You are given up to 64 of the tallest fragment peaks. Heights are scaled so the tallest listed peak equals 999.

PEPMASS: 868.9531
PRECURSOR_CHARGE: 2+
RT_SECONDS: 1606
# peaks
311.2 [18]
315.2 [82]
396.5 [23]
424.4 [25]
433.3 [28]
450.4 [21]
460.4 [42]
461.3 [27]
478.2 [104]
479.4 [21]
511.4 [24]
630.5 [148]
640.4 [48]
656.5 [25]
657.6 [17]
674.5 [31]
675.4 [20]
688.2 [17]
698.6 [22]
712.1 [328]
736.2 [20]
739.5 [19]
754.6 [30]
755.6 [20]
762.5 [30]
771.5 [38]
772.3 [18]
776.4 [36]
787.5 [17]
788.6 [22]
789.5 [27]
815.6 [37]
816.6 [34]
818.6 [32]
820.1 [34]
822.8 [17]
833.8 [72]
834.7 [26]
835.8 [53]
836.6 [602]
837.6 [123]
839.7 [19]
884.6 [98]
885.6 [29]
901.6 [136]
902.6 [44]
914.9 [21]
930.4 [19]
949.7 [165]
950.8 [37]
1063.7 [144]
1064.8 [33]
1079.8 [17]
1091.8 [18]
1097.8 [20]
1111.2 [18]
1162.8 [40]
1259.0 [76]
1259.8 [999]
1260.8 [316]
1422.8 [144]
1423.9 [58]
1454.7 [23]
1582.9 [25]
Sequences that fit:
- NAEYPVNLPVEDIQK(+8.01) 0.99
PTMs: a heavy SILAC label on K15
Elemental formula: C71[13C]6H121N17[15N]2O26
Mass error: +2.6 ppm
Backbone bonds with an ion: 12 of 14
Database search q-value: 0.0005
Species: Mus musculus
Measured neutral mass: 1735.892 Da
Ions assigned: 315.2 = b3 | 396.5 = y3 | 450.4 = a4 | 460.4 = b4-H2O | 478.2 = b4 | 479.4 = b4 iso1 | 511.4 = y4 | 630.5 = y11^2 | 640.4 = y5 | 656.5 = b6-H2O | 674.5 = b6 | 712.1 = y12^2 | 739.5 = y6 | 771.5 = b7-NH3 | 772.3 = b7-NH3 iso1 | 818.6 = y7-H2O | 836.6 = y7 | 837.6 = y7 iso1 | 884.6 = b8-NH3 | 885.6 = b8-NH3 iso1 | 901.6 = b8 | 902.6 = b8 iso1 | 949.7 = y8 | 950.8 = y8 iso1 | 1063.7 = y9 | 1064.8 = y9 iso1 | 1162.8 = y10 | 1259.8 = y11 | 1260.8 = y11 iso1 | 1422.8 = y12 | 1423.9 = y12 iso1 | 1454.7 = b13 | 1582.9 = b14

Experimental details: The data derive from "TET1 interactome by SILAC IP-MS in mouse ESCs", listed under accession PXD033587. Sample from Mus musculus. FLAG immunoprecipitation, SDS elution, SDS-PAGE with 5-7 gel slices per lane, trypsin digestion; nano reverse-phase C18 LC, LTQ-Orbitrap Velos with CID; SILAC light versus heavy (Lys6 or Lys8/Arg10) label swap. The sample: material: embryonic stem cells; silac mix: empty vector IP (light) vs Tet1 FLAG IP (heavy). The proteins were cleaved with trypsin. Note that the data were acquired on LTQ Orbitrap Velos with CID fragmentation. Low-resolution MS/MS; allow 0.5 m/z on fragment masses.